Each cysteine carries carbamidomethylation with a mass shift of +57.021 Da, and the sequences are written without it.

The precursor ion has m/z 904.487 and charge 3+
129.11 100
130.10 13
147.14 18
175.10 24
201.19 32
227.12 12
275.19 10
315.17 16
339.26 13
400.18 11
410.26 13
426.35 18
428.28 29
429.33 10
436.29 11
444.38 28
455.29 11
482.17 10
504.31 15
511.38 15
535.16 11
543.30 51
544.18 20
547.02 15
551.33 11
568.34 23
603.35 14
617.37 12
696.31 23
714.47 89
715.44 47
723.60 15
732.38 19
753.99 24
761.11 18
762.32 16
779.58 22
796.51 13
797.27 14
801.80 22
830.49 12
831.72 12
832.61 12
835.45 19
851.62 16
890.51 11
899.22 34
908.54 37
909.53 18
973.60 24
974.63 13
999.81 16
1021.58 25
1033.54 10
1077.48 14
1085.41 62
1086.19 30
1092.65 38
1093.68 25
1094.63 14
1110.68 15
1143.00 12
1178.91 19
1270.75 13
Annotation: {"y1 +K": 147.14, "y3 +GA": 275.19, "y6 +GAT": 504.31, "y7 +L": 617.37, "y8 +P": 714.47, "y9 +H": 851.62, "y10 +G": 908.54, "y11 +L": 1021.58, "y11++": 511.38, "y12 +A": 1092.65, "y13++ +I": 603.35, "y23++": 1085.41, "b4": 428.28, "b5 +D": 543.30, "b10": 1110.68, "b15++": 753.99, "b20++": 999.81, "y1-H2O": 129.11, "y10-H2O": 890.51, "b3-H2O": 339.26, "b4-H2O": 410.26, "a2": 201.19, "y9++ or y14+++": 426.35, "y12++ or b10-H2O++": 547.02, "b4 13C": 429.33, "b5 13C": 544.18, "y8 13C": 715.44, "y10 13C": 909.53, "y12 13C": 1093.68}
Candidates:
- DLKADPEKVNPNGGAIALGHPLGATGAK [near certain, 99%]
Modified residues: none | Molecular formula: C118H195N35O38 | Calculated monoisotopic mass: 2710.4402 Da | Cleavages seen: 13 of 27 | Protein: Acetyl-CoA acetyltransferase (MSMEG_6008, A0R4Z5) | Position in protein: 319-346 | Measured neutral mass: 2710.439 Da | Stretches of unproven order: D1-A4, P6-N10, P11-A15, G23-T25, G26-A27

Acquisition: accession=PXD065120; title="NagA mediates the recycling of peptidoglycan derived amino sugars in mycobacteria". Organism(s): Mycolicibacterium smegmatis. The protein sample was treated with trypsin for digestion. Acquired on Orbitrap Fusion. Fragments were measured at unit resolution, so match them within 0.5 m/z.